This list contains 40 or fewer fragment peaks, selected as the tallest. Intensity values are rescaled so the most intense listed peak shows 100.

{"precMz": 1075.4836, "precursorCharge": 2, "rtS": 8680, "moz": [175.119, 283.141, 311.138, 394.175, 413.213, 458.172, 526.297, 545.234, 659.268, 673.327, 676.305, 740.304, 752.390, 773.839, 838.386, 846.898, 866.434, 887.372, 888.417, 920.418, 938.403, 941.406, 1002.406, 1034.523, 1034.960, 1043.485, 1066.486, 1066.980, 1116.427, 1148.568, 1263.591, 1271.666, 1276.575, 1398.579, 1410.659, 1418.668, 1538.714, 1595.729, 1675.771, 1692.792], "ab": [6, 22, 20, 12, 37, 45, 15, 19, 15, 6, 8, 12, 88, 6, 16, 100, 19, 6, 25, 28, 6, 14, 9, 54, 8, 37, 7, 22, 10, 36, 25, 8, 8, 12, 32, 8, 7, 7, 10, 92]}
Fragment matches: 283.141: a2, 311.138: b2, 458.172: b3, 659.268: int(PGQFDN), 740.304: b6, 752.390: y6, 838.386: y15-NH3 2+, 846.898: y15 2+, 866.434: y7, 887.372: b7, 888.417: y16-CH4SO 2+, 920.418: y16 2+, 1002.406: b8, 1034.523: y9, 1043.485: prec-CH4SO 2+, 1066.486: prec-H2O 2+, 1066.980: prec-NH3 2+, 1116.427: b9, 1148.568: y10, 1263.591: y11, 1398.579: b12, 1410.659: y12, 1538.714: y13, 1595.729: y14, 1675.771: y15-NH3, 1692.792: y15
Likeliest peptide: YFM[Oxidation]PGQFDNPANPE[Dehydrated]IHFK - possible, 60%
Precursor neutral mass: 2148.953 Da

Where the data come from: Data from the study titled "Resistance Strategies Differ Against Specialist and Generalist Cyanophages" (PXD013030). Enzyme: trypsin. Fragmentation by HCD; spectra measured on Q Exactive.